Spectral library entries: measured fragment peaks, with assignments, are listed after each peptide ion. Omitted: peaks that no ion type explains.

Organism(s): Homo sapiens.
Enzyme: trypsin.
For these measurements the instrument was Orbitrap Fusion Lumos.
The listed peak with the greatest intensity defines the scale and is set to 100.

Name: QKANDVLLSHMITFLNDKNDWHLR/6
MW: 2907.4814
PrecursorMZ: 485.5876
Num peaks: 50
120.0778 6 b2-H2O 2+
120.0808 72 imm. F
159.0916 19 imm. W
175.1190 35 y1
197.1035 8 internal SH-CO
199.1805 31 internal LL-CO
213.1347 12 y3 2+
221.1287 18 internal TF-CO
225.0983 35 internal SH
227.1751 12 internal LL
240.1343 21 b2-NH3
249.1237 11 internal TF
288.2031 36 y2
297.6610 34 y4-NH3 2+
306.1744 59 y4 2+
311.1717 11 b3-NH3
319.6670 8 b6-H2O 2+
338.1828 14 internal LSH
356.1391 20 internal SHM
361.8504 9 y8 3+
420.7094 10 y6 2+
425.2146 22 b4-NH3
425.2623 59 y3
437.5582 16 y10 3+
451.2675 10 internal LLSH
469.2236 25 internal LSHM
539.2576 21 b5-H2O
540.2422 89 b5-NH3
542.2713 32 y8 2+
557.2685 46 b5
590.7803 39 y9-NH3 2+
599.2927 100 y9 2+
611.3422 44 y4
639.3129 19 b6-NH3
647.3264 33 y15 3+
655.8345 91 y10 2+
676.3365 39 y16 3+
714.0304 31 y17 3+
726.3691 25 y5
729.3696 64 y11 2+
752.3941 14 b7-NH3
771.3856 12 y12-NH3 2+
779.8929 57 y12 2+
827.4288 7 y13-H2O 2+
836.4350 26 y13 2+
840.4123 64 y6
901.9554 31 y14 2+
968.5079 7 y7
1083.5353 14 y8
1197.5763 15 y9
Confidence in the match: 99%

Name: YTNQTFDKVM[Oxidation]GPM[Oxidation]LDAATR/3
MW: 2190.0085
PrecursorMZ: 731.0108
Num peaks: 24
120.0808 10 imm. F
136.0757 100 imm. Y
175.1189 20 y1
237.1233 45 a2
247.1078 18 b2-H2O
265.1185 26 b2
344.1569 16 internal TNQ
379.1605 14 b3
418.2413 41 y4
445.7257 13 y8 2+
474.2357 14 y9 2+
533.2688 29 y5
646.3546 17 y6
661.3356 13 y12 2+
718.8494 19 y13 2+
729.3898 14 y7-CH4SO
760.3850 37 y14-CH4SO 2+
792.3832 41 y14 2+
810.9073 30 y15-CH4SO 2+
811.4113 37 y15-CH4SO 2+ M+1
842.9075 31 y15 2+
890.4445 23 y8
947.4625 58 y9
1094.4963 22 y10
Confidence in the match: 99%

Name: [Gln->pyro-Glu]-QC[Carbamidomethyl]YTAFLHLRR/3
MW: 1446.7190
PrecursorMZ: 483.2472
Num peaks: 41
120.0807 14 imm. F
133.0430 4 imm. C(cam)
136.0757 72 imm. Y
145.0972 14 internal TA-CO
173.0920 8 internal TA
175.1189 31 y1
191.1178 6 internal AF-CO
219.1128 4 internal AF
237.1234 10 internal YT-CO
244.0751 32 a2
247.1077 7 internal YT-H2O
251.1506 3 internal LH
265.1184 9 internal YT
272.0700 36 b2
282.6720 10 y4-NH3 2+
291.1852 11 y4 2+
314.1935 3 y2-NH3
318.1450 5 internal YTA-H2O
320.1605 7 internal TAF
336.1560 2 internal YTA
339.2137 3 y5-NH3 2+
347.7274 13 y5 2+
407.1381 3 a3
412.7484 7 y6-NH3 2+
421.2618 30 y6 2+
427.2778 7 y3-NH3
448.2679 7 y7-NH3 2+
456.7802 71 y7 2+
498.2993 6 y8-H2O 2+
498.7933 9 y8-NH3 2+
507.3040 100 y8 2+
518.1706 7 b4-H2O
564.3366 12 y4-NH3
579.8306 14 y9-H2O 2+
581.3626 5 y4
588.8358 86 y9 2+
660.3401 3 y10-NH3 2+
677.4213 8 y5-NH3
694.4490 3 y5
824.4886 5 y6-NH3
895.5300 4 y7-NH3
Confidence in the match: 99%

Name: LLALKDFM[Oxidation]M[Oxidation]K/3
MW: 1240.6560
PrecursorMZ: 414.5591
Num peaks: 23
120.0807 23 imm. F
129.1022 100 y1-H2O
130.0862 9 y1-NH3
147.1126 9 y1
199.1804 78 a2
227.1755 10 b2
230.1493 10 y2-CH4SO
294.1479 10 y2
384.1914 30 y6-CH4SO 2+
416.1905 24 y6 2+
440.7336 15 y7-CH4SO 2+
472.7326 17 y7 2+
476.2524 32 y8-CH4SO 2+
508.2505 17 y8 2+
524.2535 14 y4-CH4SO
532.7948 20 y9-CH4SO 2+
564.7926 9 y9 2+
588.2505 9 y4
639.2801 42 y5-CH4SO
703.2797 26 y5
767.3762 32 y6-CH4SO
801.4903 8 b7
831.3714 13 y6
Confidence in the match: 99%

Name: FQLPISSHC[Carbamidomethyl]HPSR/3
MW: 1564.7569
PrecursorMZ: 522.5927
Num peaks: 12
120.0808 52 imm. F
175.1190 11 y1
259.1082 7 b2-NH3
276.1344 51 b2
359.2043 25 y3
484.2118 21 y8 2+
589.2814 100 y10 2+
645.8226 23 y11 2+
656.2939 11 y5
880.3883 13 y7
967.4180 41 y8
1080.5011 9 y9
Confidence in the match: 99%